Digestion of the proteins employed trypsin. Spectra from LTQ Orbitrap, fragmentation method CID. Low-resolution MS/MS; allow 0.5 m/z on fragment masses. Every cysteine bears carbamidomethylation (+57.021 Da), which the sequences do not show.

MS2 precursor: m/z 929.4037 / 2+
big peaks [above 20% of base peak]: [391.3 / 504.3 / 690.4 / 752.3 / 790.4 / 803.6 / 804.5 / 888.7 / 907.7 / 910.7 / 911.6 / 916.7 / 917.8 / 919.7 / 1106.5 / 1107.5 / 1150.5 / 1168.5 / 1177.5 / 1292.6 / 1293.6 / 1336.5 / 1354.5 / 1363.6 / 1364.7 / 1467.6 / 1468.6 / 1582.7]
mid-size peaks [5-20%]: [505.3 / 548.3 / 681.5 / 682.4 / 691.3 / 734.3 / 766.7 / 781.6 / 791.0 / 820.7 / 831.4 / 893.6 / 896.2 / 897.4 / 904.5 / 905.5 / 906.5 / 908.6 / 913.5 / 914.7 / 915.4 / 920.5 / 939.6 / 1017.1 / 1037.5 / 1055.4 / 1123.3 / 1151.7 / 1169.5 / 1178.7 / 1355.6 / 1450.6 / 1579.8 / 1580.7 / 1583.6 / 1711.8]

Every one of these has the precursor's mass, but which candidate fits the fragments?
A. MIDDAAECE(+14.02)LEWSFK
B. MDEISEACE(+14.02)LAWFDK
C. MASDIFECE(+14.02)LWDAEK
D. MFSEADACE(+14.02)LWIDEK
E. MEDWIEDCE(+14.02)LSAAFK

D

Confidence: highly likely, 90%
Interpreted peaks: 391.3 -> y(3) | 504.3 -> y(4) | 690.4 -> y(5) | 803.6 -> y(6) | 1106.5 -> y(8) | 1177.5 -> y(9) | 1292.6 -> y(10) | 1363.6 -> y(11) | 682.4 -> y(11)^2 | 1579.8 -> y(13) | 790.4 -> y(13)^2 | 752.3 -> b(7) | 1055.4 -> b(9) | 1168.5 -> b(10) | 1354.5 -> b(11) | 1467.6 -> b(12) | 1582.7 -> b(13) | 1711.8 -> b(14) | 548.3 -> b(5)-H2O | 734.3 -> b(7)-H2O | 1150.5 -> b(10)-H2O | 1336.5 -> b(11)-H2O | 505.3 -> y(4) isotope | 691.3 -> y(5) isotope | 804.5 -> y(6) isotope | 1107.5 -> y(8) isotope | 1169.5 -> b(10) isotope | 1293.6 -> y(10) isotope | 1355.6 -> b(11) isotope | 1364.7 -> y(11) isotope | 1468.6 -> b(12) isotope | 1580.7 -> y(13) isotope | 1583.6 -> b(13) isotope